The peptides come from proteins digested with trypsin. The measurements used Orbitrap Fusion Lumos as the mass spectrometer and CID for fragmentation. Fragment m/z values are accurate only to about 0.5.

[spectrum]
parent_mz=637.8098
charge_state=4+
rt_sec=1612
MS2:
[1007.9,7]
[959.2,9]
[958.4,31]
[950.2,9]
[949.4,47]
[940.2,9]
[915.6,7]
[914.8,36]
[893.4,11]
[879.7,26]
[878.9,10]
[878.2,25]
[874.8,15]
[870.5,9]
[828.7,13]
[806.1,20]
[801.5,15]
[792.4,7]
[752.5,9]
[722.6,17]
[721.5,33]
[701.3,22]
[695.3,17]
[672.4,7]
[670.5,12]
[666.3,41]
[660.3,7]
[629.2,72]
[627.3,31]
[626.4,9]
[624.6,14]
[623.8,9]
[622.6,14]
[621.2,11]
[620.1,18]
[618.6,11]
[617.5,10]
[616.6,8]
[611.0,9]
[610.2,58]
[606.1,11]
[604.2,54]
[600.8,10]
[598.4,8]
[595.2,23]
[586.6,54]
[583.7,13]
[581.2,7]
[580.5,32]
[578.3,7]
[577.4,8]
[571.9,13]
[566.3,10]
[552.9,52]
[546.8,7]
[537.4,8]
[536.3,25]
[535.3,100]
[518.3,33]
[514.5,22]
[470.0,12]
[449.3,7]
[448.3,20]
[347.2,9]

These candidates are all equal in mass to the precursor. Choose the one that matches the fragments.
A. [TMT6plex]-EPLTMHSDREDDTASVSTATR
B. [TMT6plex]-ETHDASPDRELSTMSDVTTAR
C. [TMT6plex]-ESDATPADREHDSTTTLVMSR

A
Matched b and y ions stand at 28 for A, 8 for B and 8 for C.

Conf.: 0.99
Assignments: [(347.2, "y3"), (448.3, "y4"), (449.3, "y4 M+1"), (470.0, "b6++"), (535.3, "y5"), (536.3, "y5 M+1"), (552.9, "b12+++"), (586.6, "b13+++"), (610.2, "b14+++"), (670.5, "b4"), (721.5, "y7"), (722.6, "y7 M+1"), (792.4, "y8"), (801.5, "b5"), (806.1, "y15++"), (828.7, "b12++"), (874.8, "y16++"), (878.9, "b13++"), (893.4, "y9"), (914.8, "b14++"), (940.2, "y17++"), (958.4, "b15++"), (1007.9, "b16++")]